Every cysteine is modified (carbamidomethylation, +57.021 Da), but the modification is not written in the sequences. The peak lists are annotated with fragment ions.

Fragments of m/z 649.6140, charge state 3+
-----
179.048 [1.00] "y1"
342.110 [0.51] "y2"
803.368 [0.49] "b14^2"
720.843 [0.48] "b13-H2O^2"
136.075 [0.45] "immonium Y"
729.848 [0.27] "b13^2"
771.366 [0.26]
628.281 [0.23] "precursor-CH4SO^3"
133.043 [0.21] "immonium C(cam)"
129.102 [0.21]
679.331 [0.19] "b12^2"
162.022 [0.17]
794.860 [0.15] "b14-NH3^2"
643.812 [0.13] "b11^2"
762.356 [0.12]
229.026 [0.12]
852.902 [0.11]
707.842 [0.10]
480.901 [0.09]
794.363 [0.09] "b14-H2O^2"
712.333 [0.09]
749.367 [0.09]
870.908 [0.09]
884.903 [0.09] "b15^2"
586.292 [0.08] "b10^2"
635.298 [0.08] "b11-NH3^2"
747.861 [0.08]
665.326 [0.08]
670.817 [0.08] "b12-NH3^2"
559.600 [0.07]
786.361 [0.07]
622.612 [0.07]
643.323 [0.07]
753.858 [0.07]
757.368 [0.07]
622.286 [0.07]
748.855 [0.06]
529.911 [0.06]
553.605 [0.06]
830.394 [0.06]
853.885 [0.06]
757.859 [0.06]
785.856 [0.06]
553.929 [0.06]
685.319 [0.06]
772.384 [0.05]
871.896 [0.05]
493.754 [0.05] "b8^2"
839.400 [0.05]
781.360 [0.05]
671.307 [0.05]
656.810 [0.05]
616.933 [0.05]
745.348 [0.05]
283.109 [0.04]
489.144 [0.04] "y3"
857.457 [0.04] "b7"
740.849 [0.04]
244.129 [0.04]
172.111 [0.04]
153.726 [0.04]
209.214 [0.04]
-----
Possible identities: {"KRSENKNEGQDATM[Oxidation]YC": 0.99}
Precursor mass error: -2.9 ppm; Bond coverage: 8 of 15; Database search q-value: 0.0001; Stretches of unproven order: K1-N7, G9-Q10

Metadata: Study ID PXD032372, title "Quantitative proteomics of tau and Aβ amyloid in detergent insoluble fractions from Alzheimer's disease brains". Organism: Homo sapiens. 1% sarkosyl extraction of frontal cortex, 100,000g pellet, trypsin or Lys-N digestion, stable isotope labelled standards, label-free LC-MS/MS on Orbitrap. Recorded for this sample: material: frontal cortex; clinical group: Alzheimer's disease. Proteins were proteolysed with Lys-N. Peptides were fragmented with HCD and the spectra were recorded on Orbitrap Eclipse.